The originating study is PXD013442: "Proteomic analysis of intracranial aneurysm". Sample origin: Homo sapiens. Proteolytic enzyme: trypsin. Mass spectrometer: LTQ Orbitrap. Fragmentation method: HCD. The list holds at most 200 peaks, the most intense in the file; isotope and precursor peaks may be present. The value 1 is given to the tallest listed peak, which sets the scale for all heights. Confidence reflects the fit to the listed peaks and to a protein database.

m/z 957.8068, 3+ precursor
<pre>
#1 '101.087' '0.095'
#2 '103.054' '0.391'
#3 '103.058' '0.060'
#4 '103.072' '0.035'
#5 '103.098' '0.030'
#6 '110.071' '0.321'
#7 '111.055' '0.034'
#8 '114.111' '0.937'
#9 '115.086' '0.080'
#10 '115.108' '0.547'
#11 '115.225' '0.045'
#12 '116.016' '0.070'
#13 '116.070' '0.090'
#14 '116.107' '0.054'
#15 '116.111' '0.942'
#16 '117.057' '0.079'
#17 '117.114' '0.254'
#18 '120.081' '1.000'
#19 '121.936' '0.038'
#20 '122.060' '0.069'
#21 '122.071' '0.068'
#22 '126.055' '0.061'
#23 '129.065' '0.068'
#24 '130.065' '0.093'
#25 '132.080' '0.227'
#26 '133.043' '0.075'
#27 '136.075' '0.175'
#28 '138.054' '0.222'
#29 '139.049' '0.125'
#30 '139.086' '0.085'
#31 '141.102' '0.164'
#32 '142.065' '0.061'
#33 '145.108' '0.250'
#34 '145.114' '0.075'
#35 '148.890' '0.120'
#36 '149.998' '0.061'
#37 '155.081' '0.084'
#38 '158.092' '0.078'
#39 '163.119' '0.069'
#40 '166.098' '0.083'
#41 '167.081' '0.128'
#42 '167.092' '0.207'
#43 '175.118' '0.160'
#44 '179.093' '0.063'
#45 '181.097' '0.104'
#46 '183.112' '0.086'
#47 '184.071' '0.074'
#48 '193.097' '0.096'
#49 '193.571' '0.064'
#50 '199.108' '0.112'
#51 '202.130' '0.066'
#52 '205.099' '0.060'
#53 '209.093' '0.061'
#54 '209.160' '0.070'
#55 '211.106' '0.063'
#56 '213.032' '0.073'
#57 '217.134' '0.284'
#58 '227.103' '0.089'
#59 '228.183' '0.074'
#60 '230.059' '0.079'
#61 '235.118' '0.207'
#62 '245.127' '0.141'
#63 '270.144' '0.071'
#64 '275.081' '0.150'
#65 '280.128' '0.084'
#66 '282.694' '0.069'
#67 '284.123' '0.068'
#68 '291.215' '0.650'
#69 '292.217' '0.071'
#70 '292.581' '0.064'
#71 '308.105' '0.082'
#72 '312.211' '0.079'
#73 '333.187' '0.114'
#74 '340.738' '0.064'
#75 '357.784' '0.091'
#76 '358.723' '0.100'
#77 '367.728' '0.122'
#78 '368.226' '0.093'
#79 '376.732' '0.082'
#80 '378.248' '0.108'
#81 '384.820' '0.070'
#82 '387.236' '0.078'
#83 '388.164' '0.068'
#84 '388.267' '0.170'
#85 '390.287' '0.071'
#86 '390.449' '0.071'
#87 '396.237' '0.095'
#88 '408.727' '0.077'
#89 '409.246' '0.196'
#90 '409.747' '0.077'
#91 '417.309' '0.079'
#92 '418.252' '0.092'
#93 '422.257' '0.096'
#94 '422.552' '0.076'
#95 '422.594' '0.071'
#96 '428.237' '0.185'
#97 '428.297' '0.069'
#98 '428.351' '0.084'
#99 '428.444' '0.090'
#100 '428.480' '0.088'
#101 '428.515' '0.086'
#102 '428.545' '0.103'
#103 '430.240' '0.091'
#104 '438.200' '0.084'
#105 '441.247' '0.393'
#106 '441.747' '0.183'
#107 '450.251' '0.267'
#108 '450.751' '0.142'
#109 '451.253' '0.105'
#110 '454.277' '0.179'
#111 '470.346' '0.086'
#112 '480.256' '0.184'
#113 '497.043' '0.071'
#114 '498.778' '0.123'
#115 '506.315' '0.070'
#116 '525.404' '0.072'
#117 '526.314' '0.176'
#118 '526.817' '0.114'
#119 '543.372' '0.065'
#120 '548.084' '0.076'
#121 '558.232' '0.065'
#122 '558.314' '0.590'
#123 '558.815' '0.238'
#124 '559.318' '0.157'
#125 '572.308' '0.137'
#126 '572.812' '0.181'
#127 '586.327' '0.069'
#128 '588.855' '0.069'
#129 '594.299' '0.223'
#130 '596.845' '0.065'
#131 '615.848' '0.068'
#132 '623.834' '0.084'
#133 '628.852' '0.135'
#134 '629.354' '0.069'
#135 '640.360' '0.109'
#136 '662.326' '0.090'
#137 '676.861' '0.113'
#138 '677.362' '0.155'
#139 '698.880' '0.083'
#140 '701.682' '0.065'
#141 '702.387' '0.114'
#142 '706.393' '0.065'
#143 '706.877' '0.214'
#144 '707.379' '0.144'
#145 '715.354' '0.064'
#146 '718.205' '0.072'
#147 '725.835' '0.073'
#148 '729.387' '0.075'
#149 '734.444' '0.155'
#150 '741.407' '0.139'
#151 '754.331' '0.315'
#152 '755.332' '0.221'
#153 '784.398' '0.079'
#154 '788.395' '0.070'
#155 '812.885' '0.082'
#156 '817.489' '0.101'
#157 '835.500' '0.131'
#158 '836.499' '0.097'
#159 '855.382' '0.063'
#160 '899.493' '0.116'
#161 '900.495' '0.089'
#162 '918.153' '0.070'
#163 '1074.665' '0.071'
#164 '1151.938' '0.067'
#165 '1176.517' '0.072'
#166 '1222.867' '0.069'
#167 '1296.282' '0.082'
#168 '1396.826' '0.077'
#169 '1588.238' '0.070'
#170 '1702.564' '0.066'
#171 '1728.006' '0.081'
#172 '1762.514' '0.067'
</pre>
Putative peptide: [iTRAQ4plex]-K[iTRAQ4plex]FSTM[Oxidation]PFLFC[Carbamidomethyl]NINNVC[Carbamidomethyl]NFASR (confidence 99%)
Elemental formula: C122[13C]6H195N33[15N]2O34S3; Calculated monoisotopic mass: 2870.3910 Da; Share of listed intensity explained: 36%; Backbone bonds with an ion: 13 of 20; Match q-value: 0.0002; Organism: Homo sapiens; Precursor neutral mass: 2870.399 Da
Interpreted peaks: reporter 114.111, reporter 115.108, reporter 116.107, reporter 116.111, reporter 117.114, immonium F 120.081, immonium C(cam) 133.043, tag ion 145.108, y1-NH3 158.092, y1 175.118, b1++ 209.160, y2-NH3 245.127, b2++ 282.694, y3 333.187, b4-H2O++ 367.728, b4++ 376.732, C[Carbamidomethyl]NI internal 388.164, b1 417.309, b5-H2O++ 441.247, b5-H2O++ M+1 441.747, b5++ 450.251, b5++ M+1 450.751, b5++ M+2 451.253, y4 480.256, b6++ 498.778, b7++ 572.308, b7++ M+1 572.812, y5 594.299, b8++ 628.852, b8++ M+1 629.354, b9++ 702.387, b4-H2O 734.444, y6 754.331, y6 M+1 755.332, b5 899.493, b5 M+1 900.495